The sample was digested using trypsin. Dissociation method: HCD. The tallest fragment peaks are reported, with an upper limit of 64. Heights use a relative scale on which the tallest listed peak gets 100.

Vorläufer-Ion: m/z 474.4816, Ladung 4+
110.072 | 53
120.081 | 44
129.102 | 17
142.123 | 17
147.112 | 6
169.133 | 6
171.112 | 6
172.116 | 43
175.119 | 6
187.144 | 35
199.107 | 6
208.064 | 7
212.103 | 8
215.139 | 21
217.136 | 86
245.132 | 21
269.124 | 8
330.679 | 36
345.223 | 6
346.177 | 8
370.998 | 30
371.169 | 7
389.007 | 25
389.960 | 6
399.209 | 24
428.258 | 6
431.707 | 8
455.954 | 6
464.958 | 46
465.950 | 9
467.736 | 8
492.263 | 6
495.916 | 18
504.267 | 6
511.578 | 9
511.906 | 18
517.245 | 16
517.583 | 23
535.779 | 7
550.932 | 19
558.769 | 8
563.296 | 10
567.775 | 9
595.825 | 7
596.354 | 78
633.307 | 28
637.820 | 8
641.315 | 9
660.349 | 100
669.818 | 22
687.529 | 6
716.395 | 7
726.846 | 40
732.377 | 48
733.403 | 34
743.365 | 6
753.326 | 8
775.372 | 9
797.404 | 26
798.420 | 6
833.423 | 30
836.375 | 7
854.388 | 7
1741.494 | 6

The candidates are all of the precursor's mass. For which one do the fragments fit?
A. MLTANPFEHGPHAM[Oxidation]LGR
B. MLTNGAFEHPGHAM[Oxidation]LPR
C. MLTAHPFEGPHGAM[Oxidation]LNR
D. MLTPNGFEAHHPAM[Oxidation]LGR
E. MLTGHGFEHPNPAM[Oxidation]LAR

D: MLTPNGFEAHHPAM[Oxidation]LGR. Matched b and y ion counts: 11 for A, 8 for B, 6 for C, 18 for D and 6 for E.

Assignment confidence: 0.99
Peaks accounted for: {"immonium H": 110.072, "immonium F": 120.081, "LG internal": 171.112, "y1": 175.119, "LT-CO internal": 187.144, "TP internal": 199.107, "PN internal": 212.103, "LT internal": 215.139, "a2": 217.136, "b2": 245.132, "PNG internal": 269.124, "y6++": 330.679, "y3": 345.223, "b3": 346.177, "y7++": 399.209, "y4-CH4SO": 428.258, "y8++": 467.736, "y4": 492.263, "y14+++": 517.245, "y14+++ M+1": 517.583, "y10-CH4SO++": 535.779, "y15+++": 550.932, "y10-H2O++": 558.769, "y5": 563.296, "y10++": 567.775, "y6-CH4SO": 596.354, "y12-CH4SO++": 637.820, "y11++": 641.315, "y6": 660.349, "y12++": 669.818, "y13++": 726.846, "b7-H2O": 743.365, "y14++": 775.372, "y7": 797.404}